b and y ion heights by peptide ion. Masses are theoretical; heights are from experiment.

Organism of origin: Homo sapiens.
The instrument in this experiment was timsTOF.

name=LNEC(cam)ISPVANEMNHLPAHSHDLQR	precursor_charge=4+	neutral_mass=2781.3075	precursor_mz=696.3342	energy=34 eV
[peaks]
416.262 = 54 "y3";
446.723 = 91 "y7++";
530.768 = 87 "y9++";
630.292 = 50 "b5";
755.379 = 52 "y6";
814.376 = 31 "b7";
935.442 = 100 "y16++";
1033.503 = 35 "y18++";
1060.528 = 87 "y9";
1077.019 = 48 "y19++";
1133.561 = 69 "y20++"

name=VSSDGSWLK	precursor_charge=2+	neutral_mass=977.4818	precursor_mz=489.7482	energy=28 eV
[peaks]
260.197 = 34 "y2";
389.167 = 23 "b4";
446.276 = 19 "y3";
533.308 = 15 "y4";
590.330 = 46 "y5";
705.357 = 45 "y6";
719.299 = 14 "b7";
792.389 = 100 "y7";
832.384 = 29 "b8";
879.421 = 59 "y8"

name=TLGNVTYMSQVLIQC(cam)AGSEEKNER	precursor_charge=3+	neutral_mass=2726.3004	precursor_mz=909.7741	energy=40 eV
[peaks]
272.160 = 45 "b3";
304.162 = 67 "y2";
386.203 = 46 "b4";
485.272 = 82 "b5";
546.299 = 46 "y4";
586.320 = 36 "b6";
654.286 = 44 "y11++";
675.342 = 39 "y5";
710.828 = 18 "y12++";
749.383 = 46 "b7";
767.370 = 100 "y13++";
816.904 = 22 "y14++";
880.423 = 40 "b8";
880.933 = 59 "y15++";
891.417 = 46 "y7";
924.449 = 78 "y16++";
948.438 = 25 "y8";
989.970 = 86 "y17++";
1019.475 = 31 "y9";
1071.501 = 96 "y18++";
1095.514 = 22 "b10";
1122.025 = 74 "y19++";
1171.559 = 51 "y20++";
1179.506 = 22 "y10";
1228.581 = 54 "y21++";
1257.092 = 58 "y22++";
1307.564 = 26 "y11";
1632.801 = 25 "y14"

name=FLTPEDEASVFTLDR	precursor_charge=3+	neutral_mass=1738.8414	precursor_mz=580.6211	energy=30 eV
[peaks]
403.230 = 100 "y3";
519.267 = 90 "y9++";
588.303 = 69 "b5";
689.828 = 79 "y12++";
1037.526 = 78 "y9"

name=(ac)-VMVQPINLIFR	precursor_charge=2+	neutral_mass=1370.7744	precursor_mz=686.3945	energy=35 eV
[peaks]
273.127 = 55 "b2";
322.187 = 38 "y2";
372.195 = 31 "b3";
435.271 = 25 "y3";
500.254 = 24 "b4";
548.355 = 36 "y4";
597.307 = 57 "b5";
662.398 = 19 "y5";
775.482 = 40 "y6";
872.535 = 100 "y7";
1000.594 = 90 "y8";
1099.662 = 46 "y9"

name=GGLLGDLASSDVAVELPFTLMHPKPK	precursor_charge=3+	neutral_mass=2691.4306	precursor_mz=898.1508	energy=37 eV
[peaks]
228.134 = 28 "b3";
341.218 = 26 "b4";
398.240 = 24 "b5";
513.267 = 16 "b6";
598.336 = 51 "y10++";
606.372 = 21 "y5";
626.351 = 18 "b7";
654.878 = 25 "y11++";
697.388 = 27 "b8";
719.400 = 28 "y12++";
784.420 = 13 "b9";
853.987 = 19 "y15++";
871.452 = 11 "b10";
911.500 = 9 "y16++";
951.544 = 13 "y8";
955.016 = 13 "y17++";
998.532 = 30 "y18++";
1034.051 = 100 "y19++";
1090.593 = 22 "y20++";
1148.106 = 32 "y21++";
1176.617 = 42 "y22++";
1195.666 = 26 "y10";
1233.159 = 31 "y23++";
1384.695 = 10 "b15";
1437.792 = 12 "y12"

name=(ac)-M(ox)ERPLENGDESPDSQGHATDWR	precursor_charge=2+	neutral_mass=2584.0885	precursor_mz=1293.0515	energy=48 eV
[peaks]
814.376 = 78 "b6";
842.390 = 100 "y7";
1100.468 = 89 "b9";
1229.510 = 34 "b10";
1269.561 = 91 "y11";
1316.542 = 40 "b11"

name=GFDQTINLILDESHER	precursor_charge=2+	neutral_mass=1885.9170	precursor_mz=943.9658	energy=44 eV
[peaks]
304.162 = 33 "y2";
320.124 = 17 "b3";
441.220 = 19 "y3";
448.183 = 22 "b4";
528.253 = 38 "y4";
549.230 = 43 "b5";
657.295 = 31 "y5";
662.314 = 23 "b6";
772.322 = 74 "y6";
776.357 = 18 "b7";
885.406 = 35 "y7";
889.441 = 59 "b8";
998.490 = 100 "y8";
1002.525 = 11 "b9";
1111.574 = 24 "y9";
1115.609 = 26 "b10";
1225.617 = 62 "y10";
1230.636 = 20 "b11";
1338.701 = 19 "y11";
1359.679 = 19 "b12";
1439.749 = 13 "y12"

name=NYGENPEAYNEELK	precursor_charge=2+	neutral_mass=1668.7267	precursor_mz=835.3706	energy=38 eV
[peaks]
278.114 = 45 "b2";
335.135 = 53 "b3";
389.239 = 40 "y3";
464.178 = 100 "b4";
518.282 = 45 "y4";
578.221 = 92 "b5";
632.325 = 89 "y5";
795.388 = 38 "y6";
804.316 = 47 "b7";
866.425 = 90 "y7";
875.353 = 56 "b8";
995.468 = 40 "y8";
1038.416 = 44 "b9";
1092.521 = 38 "y9";
1152.459 = 27 "b10";
1206.564 = 74 "y10";
1335.606 = 23 "y11";
1392.628 = 46 "y12";
1410.544 = 27 "b12"

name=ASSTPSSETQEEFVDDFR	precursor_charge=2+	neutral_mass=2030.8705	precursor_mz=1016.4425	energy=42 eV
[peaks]
531.241 = 47 "b6";
552.241 = 52 "y4";
618.273 = 59 "b7";
651.310 = 100 "y5";
798.378 = 58 "y6";
848.363 = 51 "b9";
927.421 = 33 "y7";
976.422 = 56 "b10";
1056.463 = 71 "y8";
1184.522 = 59 "y9";
1234.507 = 25 "b12";
1285.570 = 63 "y10";
1381.575 = 66 "b13";
1414.612 = 43 "y11";
1480.644 = 47 "b14";
1501.644 = 45 "y12";
1595.671 = 61 "b15";
1685.729 = 52 "y14"

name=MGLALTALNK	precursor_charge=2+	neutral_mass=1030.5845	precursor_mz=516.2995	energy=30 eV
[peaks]
302.153 = 29 "b3";
373.190 = 57 "b4";
374.240 = 64 "y3";
445.277 = 57 "y4";
546.325 = 37 "y5";
659.409 = 100 "y6";
730.446 = 99 "y7";
843.530 = 53 "y8";
900.551 = 47 "y9"

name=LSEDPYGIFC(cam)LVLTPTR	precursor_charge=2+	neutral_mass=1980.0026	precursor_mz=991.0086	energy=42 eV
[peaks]
276.167 = 34 "y2";
373.219 = 38 "y3";
474.267 = 94 "y4";
587.351 = 100 "y5";
686.420 = 22 "y6";
705.309 = 20 "b6";
762.330 = 25 "b7";
875.415 = 38 "b8";
959.534 = 25 "y8";
1022.483 = 17 "b9";
1106.603 = 22 "y9";
1219.687 = 15 "y10";
1276.708 = 22 "y11";
1295.598 = 22 "b11";
1536.824 = 38 "y13"

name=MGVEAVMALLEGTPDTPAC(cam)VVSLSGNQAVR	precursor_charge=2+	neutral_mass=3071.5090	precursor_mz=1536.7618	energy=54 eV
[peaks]
175.119 = 11 "y1";
473.283 = 100 "y4";
488.217 = 61 "b5";
587.326 = 44 "y5";
644.347 = 43 "y6";
731.379 = 30 "y7";
789.363 = 32 "b8";
844.464 = 34 "y8";
931.496 = 22 "y9";
1015.531 = 34 "b10";
1030.564 = 17 "y10";
1144.574 = 25 "b11";
1302.643 = 22 "b13";
1615.771 = 37 "b16"